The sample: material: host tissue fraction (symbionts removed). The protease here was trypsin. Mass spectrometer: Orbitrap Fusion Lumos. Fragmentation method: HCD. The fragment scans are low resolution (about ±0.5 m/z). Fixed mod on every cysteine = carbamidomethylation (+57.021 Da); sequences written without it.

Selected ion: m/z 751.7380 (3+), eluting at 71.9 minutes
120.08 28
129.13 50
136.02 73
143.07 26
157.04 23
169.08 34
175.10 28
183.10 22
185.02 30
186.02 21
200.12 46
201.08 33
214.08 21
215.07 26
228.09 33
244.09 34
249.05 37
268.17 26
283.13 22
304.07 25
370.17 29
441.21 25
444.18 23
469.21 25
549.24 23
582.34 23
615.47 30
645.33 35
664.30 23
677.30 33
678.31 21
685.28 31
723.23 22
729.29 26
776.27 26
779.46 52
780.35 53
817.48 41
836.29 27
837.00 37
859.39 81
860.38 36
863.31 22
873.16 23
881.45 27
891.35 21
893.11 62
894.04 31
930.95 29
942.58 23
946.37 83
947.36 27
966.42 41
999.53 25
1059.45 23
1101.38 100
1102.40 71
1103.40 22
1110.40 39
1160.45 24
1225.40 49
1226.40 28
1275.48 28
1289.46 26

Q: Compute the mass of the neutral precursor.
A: Using (m/z − 1.00728) × 3, the mass is 2252.192 Da.

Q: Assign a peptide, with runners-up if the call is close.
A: SPANVIITLDKPLDLQCEAR (secure)

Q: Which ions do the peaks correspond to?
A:
  175.10 y1
  268.17 y4++
  776.27 y6
  891.35 y7
  1101.38 y9
  615.47 y10++
  729.29 y12++
  780.35 y13++
  836.29 y14++
  893.11 y15++
  942.58 y16++
  999.53 y17++
  185.02 b2
  370.17 b4
  469.21 b5
  582.34 b6
  930.95 b17-H2O++
  441.21 a5
  881.45 a9
  157.04 a2 or y1-H2O
  228.09 a3 or y2-H2O
  1102.40 y9 isotope

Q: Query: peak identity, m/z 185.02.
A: The identity of the m/z 185.02 peak is b2: the first 2 residues (SP), charge 1+.

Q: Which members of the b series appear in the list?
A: b2, b4, b5 and b6.

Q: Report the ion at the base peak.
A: Assignment for m/z 1101.38: y9, i.e. the last 9 residues (PLDLQCEAR), charge 1+.

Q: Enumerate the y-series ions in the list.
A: y1, y4, y6, y7, y9, y10, y12, y13, y14, y15, y16 and y17.